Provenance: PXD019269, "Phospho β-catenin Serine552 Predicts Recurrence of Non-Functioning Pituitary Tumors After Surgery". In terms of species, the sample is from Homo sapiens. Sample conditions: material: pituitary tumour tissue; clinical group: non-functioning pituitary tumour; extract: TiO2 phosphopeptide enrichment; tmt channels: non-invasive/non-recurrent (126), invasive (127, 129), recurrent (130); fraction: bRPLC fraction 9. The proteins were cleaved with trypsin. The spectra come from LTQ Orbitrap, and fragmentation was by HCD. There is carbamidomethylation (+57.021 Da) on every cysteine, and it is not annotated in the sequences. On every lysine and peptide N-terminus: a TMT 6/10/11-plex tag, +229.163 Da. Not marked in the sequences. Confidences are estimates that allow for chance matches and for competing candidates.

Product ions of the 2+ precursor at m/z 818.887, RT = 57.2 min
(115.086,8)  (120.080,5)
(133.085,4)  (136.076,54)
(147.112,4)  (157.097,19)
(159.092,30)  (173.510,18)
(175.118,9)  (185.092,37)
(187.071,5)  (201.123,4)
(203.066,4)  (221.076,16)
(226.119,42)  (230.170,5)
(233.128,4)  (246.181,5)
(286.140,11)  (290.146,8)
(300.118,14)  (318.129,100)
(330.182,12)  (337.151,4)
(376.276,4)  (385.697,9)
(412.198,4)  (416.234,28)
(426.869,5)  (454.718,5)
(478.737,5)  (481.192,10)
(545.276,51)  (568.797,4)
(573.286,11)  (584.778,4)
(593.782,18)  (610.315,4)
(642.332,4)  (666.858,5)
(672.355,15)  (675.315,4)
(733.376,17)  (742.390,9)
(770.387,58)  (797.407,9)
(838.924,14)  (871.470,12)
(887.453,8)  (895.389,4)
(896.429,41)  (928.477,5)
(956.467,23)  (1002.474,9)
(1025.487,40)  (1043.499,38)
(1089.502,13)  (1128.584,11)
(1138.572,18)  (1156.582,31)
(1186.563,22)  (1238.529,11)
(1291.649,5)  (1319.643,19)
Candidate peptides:
1. ADEPQWSLYPSD, 99%
Modifications: only the fixed ones
Elemental formula: C71[13C]4H106N15[15N]O25
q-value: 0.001
Protein match: Secretogranin-1 (CHGB, P05060)
Species: Homo sapiens
Neutral mass: 1635.759 Da
Specificity: one end was not made by the enzyme
Order not shown by the fragments: A1-D2, S11-D12
Ions assigned:
imm Y: 136.076
int(PS-28): 157.097
imm W: 159.092
int(PS): 185.092
int(SL): 201.123
y2-18: 203.066
y2: 221.076
int(PQ): 226.119
intact tag: 230.170
y3-18: 300.118
y3: 318.129
int(PQW): 412.198
b2: 416.234
y4: 481.192
b3: 545.276
b4: 642.332
a5: 742.390
b5: 770.387
a6: 928.477
b6: 956.467
b7-18: 1025.487
b7: 1043.499
a8: 1128.584
b8-18: 1138.572
b8: 1156.582
a9: 1291.649
b9: 1319.643